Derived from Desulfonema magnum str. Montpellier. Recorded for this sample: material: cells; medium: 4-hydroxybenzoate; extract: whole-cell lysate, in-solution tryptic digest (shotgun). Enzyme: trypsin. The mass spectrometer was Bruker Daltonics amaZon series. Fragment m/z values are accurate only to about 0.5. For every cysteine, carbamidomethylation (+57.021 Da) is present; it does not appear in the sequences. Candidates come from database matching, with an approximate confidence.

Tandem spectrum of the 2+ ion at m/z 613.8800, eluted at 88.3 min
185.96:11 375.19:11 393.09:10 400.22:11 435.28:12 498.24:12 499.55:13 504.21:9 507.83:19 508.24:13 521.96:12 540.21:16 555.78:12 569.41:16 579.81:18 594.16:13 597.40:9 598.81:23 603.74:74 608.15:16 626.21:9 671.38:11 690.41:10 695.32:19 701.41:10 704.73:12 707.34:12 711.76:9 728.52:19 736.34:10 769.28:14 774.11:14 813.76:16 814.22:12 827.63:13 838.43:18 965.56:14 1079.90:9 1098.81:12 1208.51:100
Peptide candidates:
1. KGDVVMVILPR, 0.90
Molecular formula: C55H99N15O14S; Precursor error: +19.4 ppm; Matched intensity: 13%; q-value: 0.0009; Organism: Desulfonema magnum; Order not shown by the fragments: G2-V4, I8-R11
Interpreted peaks:
185.96 11 ?
375.19 11 ?
393.09 10 ?
400.22 11 b4
435.28 12 ?
498.24 12 y4
499.55 13 b5
504.21 9 ?
507.83 19 ?
508.24 13 ?
521.96 12 ?
540.21 16 ?
555.78 12 ?
569.41 16 ?
579.81 18 ?
594.16 13 ?
597.40 9 y5
598.81 23 ?
603.74 74 ?
608.15 16 ?
626.21 9 ?
671.38 11 ?
690.41 10 ?
695.32 19 ?
701.41 10 ?
704.73 12 ?
707.34 12 ?
711.76 9 ?
728.52 19 y6
736.34 10 ?
769.28 14 ?
774.11 14 ?
813.76 16 ?
814.22 12 ?
827.63 13 y7
838.43 18 ?
965.56 14 ?
1079.90 9 ?
1098.81 12 y10
1208.51 100 ?